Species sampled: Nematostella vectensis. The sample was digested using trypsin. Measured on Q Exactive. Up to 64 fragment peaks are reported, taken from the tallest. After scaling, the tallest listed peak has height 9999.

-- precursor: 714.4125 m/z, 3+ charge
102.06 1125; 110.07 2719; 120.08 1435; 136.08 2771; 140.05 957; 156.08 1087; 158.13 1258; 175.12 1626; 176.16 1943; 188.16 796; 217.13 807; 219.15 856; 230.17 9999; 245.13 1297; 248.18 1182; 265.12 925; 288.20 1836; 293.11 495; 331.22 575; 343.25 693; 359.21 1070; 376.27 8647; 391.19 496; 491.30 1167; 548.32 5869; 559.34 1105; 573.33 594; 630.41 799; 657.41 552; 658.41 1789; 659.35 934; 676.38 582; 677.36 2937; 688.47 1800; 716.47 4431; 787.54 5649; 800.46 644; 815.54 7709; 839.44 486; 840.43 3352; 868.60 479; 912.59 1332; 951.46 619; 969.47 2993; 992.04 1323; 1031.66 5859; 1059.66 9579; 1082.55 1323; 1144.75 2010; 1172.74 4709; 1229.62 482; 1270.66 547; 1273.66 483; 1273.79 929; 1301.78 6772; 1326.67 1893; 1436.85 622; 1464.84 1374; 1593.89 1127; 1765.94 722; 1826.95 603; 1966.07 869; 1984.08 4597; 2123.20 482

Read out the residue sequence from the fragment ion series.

The precursor sits at m/z 714.4125 with charge 3+, so the neutral mass is 2140.216 Da.

y series, reading in from the C-terminus, initial value water plus a proton (19.018):
y1 376.27: +357.25 = K(+229.16)
y2 491.30: +115.03 = D
y3 548.32: +57.02 = G
y4 677.36: +129.04 = a gap consistent with E
y5 840.43: +163.07 = Y
y6 969.47: +129.04 = E
y7 1082.55: +113.08 = L/I
y8 1229.62: +147.07 = F
y9 1326.67: +97.05 = P
From the last y ion up to MH+: 814.55 = an unassigned stretch

b ions in order from the N-terminus, measured from a proton (1.007):
b1 359.21: +358.20 = E with the terminal +229.16
b2 716.47: +357.26 = K(+229.16)
b3 815.54: +99.07 = V
b4 912.59: +97.05 = P
b5 1059.66: +147.07 = F
b6 1172.74: +113.08 = L/I
b7 1301.78: +129.04 = E
b8 1464.84: +163.06 = Y
b9 1593.89: +129.05 = a gap consistent with E
b11 1765.94: +172.05 = a gap that fits D + G (order open)
What is left from the last b ion to MH+ less water: 357.27 = K(+229.16)

Partial sequence: [TMT6plex]-EK[TMT6plex]VPFLEY{129.05}GDK[TMT6plex]. Each L may be isoleucine.

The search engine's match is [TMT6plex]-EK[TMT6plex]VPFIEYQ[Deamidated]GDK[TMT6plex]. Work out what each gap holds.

129.05 Da is Q[Deamidated], whose residues add up to 129.043.
Total: 2140.202 Da calculated, 2140.216 Da from the precursor.

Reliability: 0.90
Matched peaks: 376.27 [y1 +K[TMT6plex]], 491.30 [y2 +D], 548.32 [y3 +G], 677.36 [y4 +Q[Deamidated]], 840.43 [y5 +Y], 969.47 [y6 +E], 1082.55 [y7 +I], 1229.62 [y8 +F], 1326.67 [y9 +P], 359.21 [b1 +[TMT6plex]-E], 716.47 [b2 +K[TMT6plex]], 815.54 [b3 +V], 912.59 [b4 +P], 1059.66 [b5 +F], 1172.74 [b6 +I], 1301.78 [b7 +E], 1464.84 [b8 +Y], 1593.89 [b9 +Q[Deamidated]], 1765.94 [b11 +GD], 659.35 [y4-H2O], 951.46 [y6-H2O], 331.22 [a1], 688.47 [a2], 787.54 [a3], 1031.66 [a5], 1144.75 [a6], 1273.79 [a7], 1436.85 [a8], 217.13 [PF-CO internal], 245.13 [PF internal], 265.12 [EY-CO internal], 293.11 [EY internal], 102.06 [E immonium], 120.08 [F immonium], 136.08 [Y immonium], 230.17 [tag ion]